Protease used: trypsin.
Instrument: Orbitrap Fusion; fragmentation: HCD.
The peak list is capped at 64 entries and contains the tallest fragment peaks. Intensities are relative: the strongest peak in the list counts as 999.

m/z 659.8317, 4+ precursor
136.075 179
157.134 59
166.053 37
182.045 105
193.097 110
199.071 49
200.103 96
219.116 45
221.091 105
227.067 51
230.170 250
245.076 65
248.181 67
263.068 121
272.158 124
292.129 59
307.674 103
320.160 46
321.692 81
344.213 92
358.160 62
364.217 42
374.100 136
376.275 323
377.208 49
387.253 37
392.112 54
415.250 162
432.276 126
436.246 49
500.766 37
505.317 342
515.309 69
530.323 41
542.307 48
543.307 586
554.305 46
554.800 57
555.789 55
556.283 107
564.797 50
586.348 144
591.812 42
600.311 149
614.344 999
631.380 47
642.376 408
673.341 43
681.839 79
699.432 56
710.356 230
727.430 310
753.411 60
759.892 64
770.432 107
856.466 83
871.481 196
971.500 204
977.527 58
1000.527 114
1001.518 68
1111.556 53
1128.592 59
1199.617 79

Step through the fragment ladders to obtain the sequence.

Precursor (4+) at m/z 659.8317: neutral mass 2635.298 Da.

y-ion ladder, read starting at the C-terminus, from H2O plus a proton (19.018):
y1 376.275: +357.257 = K(+229.16)
y2 505.317: +129.042 = E
y3 642.376: +137.059 = H
y4 770.432: +128.056 = Q
y5 871.481: +101.049 = T
y6 1000.527: +129.046 = E
y7 1128.592: +128.065 = Q
y8 1199.617: +71.025 = A
Difference between MH+ and the last y ion: 1436.69 = a gap of unknown composition

The b-ion series, read from the N-terminus, with a start of 1.007 (one proton):
b1 344.213: +343.206 = N with the terminal +229.16
b2 415.250: +71.037 = A
b3 543.307: +128.057 = Q
b4 614.344: +71.037 = A
b5 727.430: +113.086 = L/I
b6 856.466: +129.036 = E
b7 971.500: +115.034 = D

The complement of y 1199.617 lies 466.20 from b 971.500: a gap of unknown composition

From these steps alone: (+229.16)-NAQALED<gap 466.20>AQETQHEK(+229.16). Read L as L or I.

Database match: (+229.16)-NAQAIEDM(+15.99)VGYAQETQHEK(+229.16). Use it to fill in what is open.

M(+15.99)VGY accounts for the 466.20 gap (calc. 466.189).
The peptide's calculated mass is 2635.295 Da.

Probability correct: 0.99
Peak labels: 376.275 y1, 505.317 y2, 642.376 y3, 321.692 y3²⁺, 770.432 y4, 871.481 y5, 436.246 y5²⁺, 1000.527 y6, 500.766 y6²⁺, 1128.592 y7, 564.797 y7²⁺, 1199.617 y8, 600.311 y8²⁺, 681.839 y9²⁺, 710.356 y10²⁺, 759.892 y11²⁺, 344.213 b1, 415.250 b2, 543.307 b3, 614.344 b4, 727.430 b5, 856.466 b6, 971.500 b7, 753.411 y4-NH3, 377.208 y4-NH3²⁺, 1111.556 y7-NH3, 555.789 y7-H2O²⁺, 556.283 y7-NH3²⁺, 673.341 y9-NH3²⁺, 387.253 a2, 515.309 a3, 586.348 a4, 699.432 a5, 193.097 internal GY-CO, 200.103 internal AQ, 221.091 internal GY, 227.067 internal ED-H2O, 245.076 internal ED, 263.068 internal DM(+15.99), 292.129 internal GYA, 320.160 internal VGY, 358.160 internal IED, 374.100 internal EDM(+15.99)-H2O, 392.112 internal EDM(+15.99), 136.075 immonium Y, 230.170 cleaved tag